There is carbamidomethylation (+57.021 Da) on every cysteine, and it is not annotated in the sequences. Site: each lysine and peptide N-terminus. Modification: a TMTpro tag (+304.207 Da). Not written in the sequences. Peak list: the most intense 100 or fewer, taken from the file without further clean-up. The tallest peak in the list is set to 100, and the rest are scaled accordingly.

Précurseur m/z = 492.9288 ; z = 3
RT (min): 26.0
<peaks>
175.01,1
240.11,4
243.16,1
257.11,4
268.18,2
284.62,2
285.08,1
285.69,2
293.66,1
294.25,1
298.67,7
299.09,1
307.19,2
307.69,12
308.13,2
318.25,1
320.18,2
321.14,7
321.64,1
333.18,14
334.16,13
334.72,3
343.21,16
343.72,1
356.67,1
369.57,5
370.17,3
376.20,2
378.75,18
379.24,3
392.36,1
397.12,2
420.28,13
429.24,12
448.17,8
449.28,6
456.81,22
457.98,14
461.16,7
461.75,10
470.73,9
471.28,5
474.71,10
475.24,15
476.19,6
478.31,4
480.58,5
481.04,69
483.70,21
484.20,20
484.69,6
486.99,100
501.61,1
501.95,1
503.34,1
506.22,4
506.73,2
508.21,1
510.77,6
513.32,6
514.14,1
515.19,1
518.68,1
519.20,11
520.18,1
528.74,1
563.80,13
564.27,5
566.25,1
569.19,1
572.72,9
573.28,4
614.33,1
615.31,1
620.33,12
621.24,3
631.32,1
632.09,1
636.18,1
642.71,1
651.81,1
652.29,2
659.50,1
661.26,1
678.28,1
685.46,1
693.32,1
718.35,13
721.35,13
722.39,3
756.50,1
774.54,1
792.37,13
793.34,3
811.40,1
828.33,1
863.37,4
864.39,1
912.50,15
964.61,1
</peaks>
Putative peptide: AHTAATTADTGR (high, 99%)
Modified residues: only the fixed ones
Chemical formula: C54[13C]7H102N18[15N]2O22
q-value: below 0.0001
From protein: Uncharacterized protein (KY5_5774, A0A291QGQ5)
Position in protein: 127-138
Protein's organism: Streptomyces formicae
Observed mass: 1475.765 Da
Residues the ladder does not order: A1-H2, T10-R12
Assigned peaks:
257.11 b(2)²⁺
307.69 b(3)²⁺
333.18 y(3)
343.21 b(4)²⁺
378.75 b(5)²⁺
420.28 b(6)-H2O²⁺
429.24 b(6)²⁺
448.17 y(4)
470.73 b(7)-H2O²⁺
486.99 precursor-H2O³⁺
513.32 b(2)
514.14 b(2) 13C
519.20 y(5)
520.18 y(5) 13C
563.80 b(9)-H2O²⁺
572.72 b(9)²⁺
620.33 y(6)
621.24 y(6) 13C
721.35 y(7)
722.39 y(7) 13C
792.37 y(8)
793.34 y(8) 13C
863.37 y(9)
864.39 y(9) 13C

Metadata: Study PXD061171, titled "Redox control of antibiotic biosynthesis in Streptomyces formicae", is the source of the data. Taxon: Streptomyces formicae. Sample details: material: whole-cell biomass; medium: SFM agar; time: 5 days growth. Cleavage enzyme: trypsin. Fragment spectra were generated by CID and measured on Orbitrap Eclipse. Fragment tolerance: 0.5 m/z.